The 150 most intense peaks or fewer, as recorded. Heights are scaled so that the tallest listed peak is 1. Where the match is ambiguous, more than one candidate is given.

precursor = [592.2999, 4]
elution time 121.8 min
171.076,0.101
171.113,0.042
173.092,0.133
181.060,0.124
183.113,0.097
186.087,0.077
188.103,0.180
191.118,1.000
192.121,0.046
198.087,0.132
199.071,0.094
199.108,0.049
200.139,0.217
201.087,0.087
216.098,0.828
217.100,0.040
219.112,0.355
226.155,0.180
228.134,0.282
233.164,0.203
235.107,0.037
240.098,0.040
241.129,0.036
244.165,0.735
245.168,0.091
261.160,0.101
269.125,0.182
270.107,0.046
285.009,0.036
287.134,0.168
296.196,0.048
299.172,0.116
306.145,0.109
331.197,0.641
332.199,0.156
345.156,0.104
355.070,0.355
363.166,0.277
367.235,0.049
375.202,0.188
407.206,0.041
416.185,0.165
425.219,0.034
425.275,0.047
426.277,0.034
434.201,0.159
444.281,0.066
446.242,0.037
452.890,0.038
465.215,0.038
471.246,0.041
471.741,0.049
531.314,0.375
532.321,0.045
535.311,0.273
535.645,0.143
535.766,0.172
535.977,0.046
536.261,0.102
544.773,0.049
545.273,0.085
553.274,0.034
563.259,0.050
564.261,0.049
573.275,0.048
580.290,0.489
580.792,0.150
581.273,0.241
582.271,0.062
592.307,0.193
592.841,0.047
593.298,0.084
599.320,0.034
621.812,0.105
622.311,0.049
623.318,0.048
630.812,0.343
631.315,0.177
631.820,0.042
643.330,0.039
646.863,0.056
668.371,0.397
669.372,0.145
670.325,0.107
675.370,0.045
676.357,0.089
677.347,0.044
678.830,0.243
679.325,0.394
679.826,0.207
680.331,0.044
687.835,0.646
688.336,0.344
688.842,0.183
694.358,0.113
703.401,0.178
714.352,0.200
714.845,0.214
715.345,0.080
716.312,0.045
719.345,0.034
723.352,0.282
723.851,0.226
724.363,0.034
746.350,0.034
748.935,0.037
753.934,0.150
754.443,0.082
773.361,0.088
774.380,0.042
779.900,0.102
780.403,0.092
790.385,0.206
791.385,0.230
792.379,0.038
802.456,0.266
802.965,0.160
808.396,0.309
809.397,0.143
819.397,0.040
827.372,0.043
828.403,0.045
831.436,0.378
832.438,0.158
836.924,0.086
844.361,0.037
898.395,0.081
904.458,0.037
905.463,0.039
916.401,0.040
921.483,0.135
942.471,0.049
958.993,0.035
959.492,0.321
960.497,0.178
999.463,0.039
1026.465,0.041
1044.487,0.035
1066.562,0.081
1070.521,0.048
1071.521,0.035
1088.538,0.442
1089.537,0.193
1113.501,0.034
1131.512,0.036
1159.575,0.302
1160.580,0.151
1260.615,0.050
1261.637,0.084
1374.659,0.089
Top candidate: AFSQFLNLANTAEQYHSISPK
Confidence in the match: 0.99
Modified residues: none; Theoretical neutral mass: 2365.1703 Da; Share of listed intensity explained: 77%; Backbone bonds with an ion: 18 of 20; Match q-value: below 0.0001; From protein: Phosphoenolpyruvate carboxylase (ppc, Q8X743); Residues: 74-94; Taxon: Escherichia coli; Neutral mass: 2365.170 Da; Order taken from the database: A1-F2, P20-K21
Fragment annotation: y2 (244.165); y3 (331.197); y4 (444.281); y5 (531.314); y6 (668.371); y7 (831.436); y8 (959.492); y9 (1088.538); y9^2 (544.773); y10 (1159.575); y10^2 (580.290); y11 (1260.615); y11^2 (630.812); y12 (1374.659); y12^2 (687.835); y13^2 (723.352); y14^2 (779.900); y15^2 (836.924); b2 (219.112); b3 (306.145); b4 (434.201); b5 (581.273); b6 (694.358); b7 (808.396); b8 (921.483); y2-H2O (226.155); y8-NH3 (942.471); y8-H2O^2 (471.246); y8-NH3^2 (471.741); y9-H2O (1070.521); y9-H2O^2 (535.766); y9-NH3^2 (536.261); y11-H2O^2 (621.812); y12-H2O^2 (678.830); y12-NH3^2 (679.325); y13-H2O^2 (714.352); y13-NH3^2 (714.845); y15-NH3^2 (828.403); b5-H2O (563.259); b7-H2O (790.385); b8-NH3 (904.458); a2 (191.118); a5 (553.274); a7 (780.403); internal TA (173.092); internal AN (186.087); internal SQ-CO (188.103); internal SQ-H2O (198.087); internal LN-CO (200.139); internal AE (201.087); internal SQ (216.098); internal LN (228.134); internal FL-CO (233.164); internal FS (235.107); internal FL (261.160); internal ANT-H2O (269.125); internal ANT (287.134); internal NLA (299.172); internal FSQ-H2O (345.156); internal FSQ (363.166); internal FLN (375.202); a2+i (192.121); internal SQ+i (217.100); y2+i (245.168); y3+i (332.199); y5+i (532.321); y10^2+i (580.792); b5+i (582.271); y11-H2O^2+i (622.311); y11^2+i (631.315); y11^2+2i (631.820); y6+i (669.372); y12-NH3^2+i (679.826); y12-NH3^2+2i (680.331); y12^2+i (688.336); y12^2+2i (688.842); y13-NH3^2+i (715.345); y13^2+i (723.851); b7+i (809.397); y7+i (832.438); b8-NH3+i (905.463); y8+i (960.497); y9-H2O+i (1071.521); y9+i (1089.537); y10+i (1160.580)

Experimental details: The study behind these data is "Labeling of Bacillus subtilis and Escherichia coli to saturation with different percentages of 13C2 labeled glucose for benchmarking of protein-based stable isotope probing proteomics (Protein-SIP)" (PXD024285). Species in the dataset: Escherichia coli and Bacillus subtilis subsp. subtilis 6051-HGW. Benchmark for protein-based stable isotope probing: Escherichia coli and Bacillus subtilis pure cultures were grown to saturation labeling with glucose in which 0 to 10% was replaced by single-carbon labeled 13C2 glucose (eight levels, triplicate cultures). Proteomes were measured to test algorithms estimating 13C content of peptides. Sample conditions: strain: K12; material: cells; medium: M9 minimal medium with glucose; treatment: glucose-2-13C labeling; dose: 0% 13C2 glucose (natural abundance). Digestion protease: trypsin. MS instrument: Q Exactive Plus | fragmentation: HCD.